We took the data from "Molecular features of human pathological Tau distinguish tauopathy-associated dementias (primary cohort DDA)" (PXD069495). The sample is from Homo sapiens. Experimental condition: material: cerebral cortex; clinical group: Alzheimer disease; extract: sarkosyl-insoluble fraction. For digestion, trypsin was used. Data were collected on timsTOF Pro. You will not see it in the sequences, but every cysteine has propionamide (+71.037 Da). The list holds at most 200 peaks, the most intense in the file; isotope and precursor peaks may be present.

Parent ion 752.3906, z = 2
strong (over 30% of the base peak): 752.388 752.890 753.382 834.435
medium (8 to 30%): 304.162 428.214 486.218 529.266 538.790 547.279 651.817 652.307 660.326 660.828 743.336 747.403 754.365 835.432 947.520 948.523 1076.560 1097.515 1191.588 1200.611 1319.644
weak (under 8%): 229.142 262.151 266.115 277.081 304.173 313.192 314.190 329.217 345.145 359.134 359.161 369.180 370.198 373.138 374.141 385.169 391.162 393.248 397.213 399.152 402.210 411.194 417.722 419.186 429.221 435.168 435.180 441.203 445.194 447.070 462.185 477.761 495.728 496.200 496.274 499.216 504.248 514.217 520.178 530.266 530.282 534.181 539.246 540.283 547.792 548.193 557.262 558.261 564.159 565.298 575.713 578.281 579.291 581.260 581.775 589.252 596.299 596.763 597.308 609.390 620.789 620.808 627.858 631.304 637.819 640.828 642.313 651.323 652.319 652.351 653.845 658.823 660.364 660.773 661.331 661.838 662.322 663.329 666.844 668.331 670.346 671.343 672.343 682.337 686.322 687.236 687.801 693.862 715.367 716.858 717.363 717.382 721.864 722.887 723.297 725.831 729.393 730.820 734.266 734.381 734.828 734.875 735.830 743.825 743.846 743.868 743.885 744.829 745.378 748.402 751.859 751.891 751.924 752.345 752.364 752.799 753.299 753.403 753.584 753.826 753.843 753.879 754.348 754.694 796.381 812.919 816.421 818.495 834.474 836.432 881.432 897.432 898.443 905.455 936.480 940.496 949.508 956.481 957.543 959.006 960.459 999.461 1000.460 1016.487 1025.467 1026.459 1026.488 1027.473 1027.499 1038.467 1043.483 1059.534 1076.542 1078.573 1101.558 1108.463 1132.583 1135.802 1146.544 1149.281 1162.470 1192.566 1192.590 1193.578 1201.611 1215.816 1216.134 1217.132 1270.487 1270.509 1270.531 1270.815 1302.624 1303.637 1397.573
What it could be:
1) AIQN(+0.98)EISSLKDER (99%)
Elemental formula: C62H106N18O25
Precursor error: +6.0 ppm
Share of listed intensity explained: 55%
Bond coverage: 11 of 12
Source protein: Isoform 8 of Plectin (PLEC, Q15149-8)
Location: 6-18
Residues whose order the peaks leave open: E12-R13
Ions assigned:
304.162: y2
419.186: y3
547.279: y4
660.364: y5
747.403: y6
834.435: y7
417.722: y7^2
947.520: y8
1076.560: y9
538.790: y9^2
1191.588: y10
596.299: y10^2
1319.644: y11
660.326: y11^2
716.858: y12^2
313.192: b3
428.214: b4
557.262: b5
670.346: b6
1200.611: b11
529.266: y4-H2O
729.393: y6-H2O
816.421: y7-H2O
1059.534: y9-NH3
1302.624: y11-NH3
651.323: y11-H2O^2
651.817: y11-NH3^2
411.194: b4-NH3
539.246: b5-H2O
743.868: parent-NH3^2
752.388: parent^2
329.217: internal SLK
373.138: internal QN(+0.98)E
445.194: internal N(+0.98)EIS
486.218: internal IQN(+0.98)E
374.141: internal QN(+0.98)E M+1
429.221: b4 M+1
530.266: y4-H2O M+1
558.261: b5 M+1
652.319: y11-NH3^2 M+1
660.828: y11^2 M+1
661.331: y11^2 M+2
661.838: y11^2 M+3
671.343: b6 M+1
672.343: b6 M+2
717.363: y12^2 M+1
748.402: y6 M+1
752.890: parent^2 M+1
835.432: y7 M+1
836.432: y7 M+2
948.523: y8 M+1
1192.590: y10 M+1
1201.611: b11 M+1
1303.637: y11-NH3 M+1